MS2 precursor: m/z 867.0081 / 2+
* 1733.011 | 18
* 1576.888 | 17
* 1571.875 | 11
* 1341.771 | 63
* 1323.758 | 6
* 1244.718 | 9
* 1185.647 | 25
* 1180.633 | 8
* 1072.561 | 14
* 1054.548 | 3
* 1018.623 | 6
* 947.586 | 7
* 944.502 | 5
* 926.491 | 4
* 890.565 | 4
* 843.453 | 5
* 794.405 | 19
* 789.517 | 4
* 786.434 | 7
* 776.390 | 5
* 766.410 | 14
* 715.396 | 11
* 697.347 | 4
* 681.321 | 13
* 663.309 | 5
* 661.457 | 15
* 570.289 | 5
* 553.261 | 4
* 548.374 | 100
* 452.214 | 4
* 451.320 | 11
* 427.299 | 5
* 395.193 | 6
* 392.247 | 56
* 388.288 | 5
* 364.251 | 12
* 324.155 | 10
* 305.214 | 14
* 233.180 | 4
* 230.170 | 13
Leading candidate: [TMTpro]-SPPEAGTQLPK[TMTpro]
Est. probability: 99%
Modified residues: a TMTpro tag on the N-terminus and a TMTpro tag on K11
Elemental formula: C65[13C]14H131N15[15N]4O23
Monoisotopic mass: 1732.0016 Da
Mass error: +0.0 ppm
Bond coverage: 9 of 10
Source protein: Protein GPR107 (GPR107, Q5VW38)
Protein positions: 134-144
Organism: Homo sapiens
Residues the ladder does not order: P3-E4
Marked peaks: intact tag 305.214; int. PPE 324.155; a1 364.251; b1 392.247; int. PPEA 395.193; y1 451.320; int. PPEAG 452.214; y2 548.374; int. PPEAGT 553.261; y3 661.457; b4 715.396; b5 786.434; y4 789.517; b6 843.453; y5 890.565; b7-18 926.491; b7 944.502; y6 947.586; y7 1018.623; b8-18 1054.548; b8 1072.561; b9 1185.647; y9 1244.718; y10-18 1323.758; y10 1341.771; precursor 1733.011

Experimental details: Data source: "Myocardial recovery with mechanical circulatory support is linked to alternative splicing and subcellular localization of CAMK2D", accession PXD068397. The sample derives from Homo sapiens. Digestion enzyme: trypsin. Spectra were acquired on Q Exactive HF-X. These are deconvoluted peaks, so an ion of higher charge, the precursor included, can appear at its 1+ m/z.